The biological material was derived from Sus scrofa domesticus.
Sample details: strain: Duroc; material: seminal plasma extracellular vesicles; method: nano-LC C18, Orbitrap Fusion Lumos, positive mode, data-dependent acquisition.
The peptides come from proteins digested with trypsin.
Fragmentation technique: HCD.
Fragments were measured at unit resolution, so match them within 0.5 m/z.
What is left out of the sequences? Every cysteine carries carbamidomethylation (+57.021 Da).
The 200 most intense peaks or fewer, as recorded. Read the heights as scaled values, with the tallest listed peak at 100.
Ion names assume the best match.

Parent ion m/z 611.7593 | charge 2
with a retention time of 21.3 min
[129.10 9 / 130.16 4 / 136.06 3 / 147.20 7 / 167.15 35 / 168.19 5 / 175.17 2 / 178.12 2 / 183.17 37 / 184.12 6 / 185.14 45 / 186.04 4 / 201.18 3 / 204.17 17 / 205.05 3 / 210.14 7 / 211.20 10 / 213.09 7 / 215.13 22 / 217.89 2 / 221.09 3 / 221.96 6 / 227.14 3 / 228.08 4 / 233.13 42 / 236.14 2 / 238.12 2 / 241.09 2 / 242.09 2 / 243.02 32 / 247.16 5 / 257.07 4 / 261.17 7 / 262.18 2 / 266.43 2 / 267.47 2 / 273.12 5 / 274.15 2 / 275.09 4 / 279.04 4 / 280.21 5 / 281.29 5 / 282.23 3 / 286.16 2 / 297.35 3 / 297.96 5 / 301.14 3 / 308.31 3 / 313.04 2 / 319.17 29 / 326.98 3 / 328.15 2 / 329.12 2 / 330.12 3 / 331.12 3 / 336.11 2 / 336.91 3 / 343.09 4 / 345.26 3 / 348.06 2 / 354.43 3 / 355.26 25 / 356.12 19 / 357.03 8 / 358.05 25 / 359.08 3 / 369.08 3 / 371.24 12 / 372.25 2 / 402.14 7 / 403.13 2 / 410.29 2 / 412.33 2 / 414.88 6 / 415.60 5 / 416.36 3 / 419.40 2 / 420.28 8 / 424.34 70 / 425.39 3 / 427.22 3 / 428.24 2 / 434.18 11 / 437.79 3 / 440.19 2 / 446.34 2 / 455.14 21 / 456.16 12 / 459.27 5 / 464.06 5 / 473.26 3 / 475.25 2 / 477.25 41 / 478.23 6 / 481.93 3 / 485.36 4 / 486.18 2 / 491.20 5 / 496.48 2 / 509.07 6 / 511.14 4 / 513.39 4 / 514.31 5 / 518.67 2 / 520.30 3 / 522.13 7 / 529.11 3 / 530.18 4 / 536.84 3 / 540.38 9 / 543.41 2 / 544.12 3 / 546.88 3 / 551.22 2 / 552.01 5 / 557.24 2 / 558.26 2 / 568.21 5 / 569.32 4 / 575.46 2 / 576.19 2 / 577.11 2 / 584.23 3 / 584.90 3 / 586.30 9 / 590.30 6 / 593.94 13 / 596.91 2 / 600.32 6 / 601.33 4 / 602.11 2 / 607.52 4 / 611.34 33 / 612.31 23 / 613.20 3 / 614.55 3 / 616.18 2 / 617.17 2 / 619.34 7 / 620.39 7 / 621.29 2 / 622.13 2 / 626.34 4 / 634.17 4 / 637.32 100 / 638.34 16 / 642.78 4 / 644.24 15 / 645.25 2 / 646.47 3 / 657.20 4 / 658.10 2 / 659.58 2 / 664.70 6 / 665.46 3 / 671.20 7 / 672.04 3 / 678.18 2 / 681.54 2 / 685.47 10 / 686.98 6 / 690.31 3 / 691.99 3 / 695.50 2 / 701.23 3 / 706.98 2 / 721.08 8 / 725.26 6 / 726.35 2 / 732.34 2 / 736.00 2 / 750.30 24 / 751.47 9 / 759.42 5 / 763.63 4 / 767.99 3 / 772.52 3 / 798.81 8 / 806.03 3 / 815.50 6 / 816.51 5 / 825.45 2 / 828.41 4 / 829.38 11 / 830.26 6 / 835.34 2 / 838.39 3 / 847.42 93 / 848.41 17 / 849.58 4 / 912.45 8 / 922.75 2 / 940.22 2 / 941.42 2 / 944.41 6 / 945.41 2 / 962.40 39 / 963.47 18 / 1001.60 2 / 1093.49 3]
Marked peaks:
147.20 y1
204.17 y2
319.17 y3
420.28 y4
477.25 y5
637.32 y6
750.30 y7
847.42 y8
424.34 y8²⁺
962.40 y9
1093.49 y10
261.17 b2
586.30 b5
129.10 y1-H2O
459.27 y5-H2O
732.34 y7-H2O
829.38 y8-H2O
944.41 y9-H2O
243.02 b2-H2O
358.05 b3-H2O
455.14 b4-H2O
568.21 b5-H2O
233.13 a2
359.08 b3-H2O isotope
478.23 y5 isotope
638.34 y6 isotope
751.47 y7 isotope
830.26 y8-H2O isotope
848.41 y8 isotope
963.47 y9 isotope
Proposed sequence: EMDPICGTN(deam)GK
Conf.: secure
Error: +2.8 ppm | Explained intensity: 44% | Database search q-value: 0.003 | Precursor neutral mass: 1221.504 Da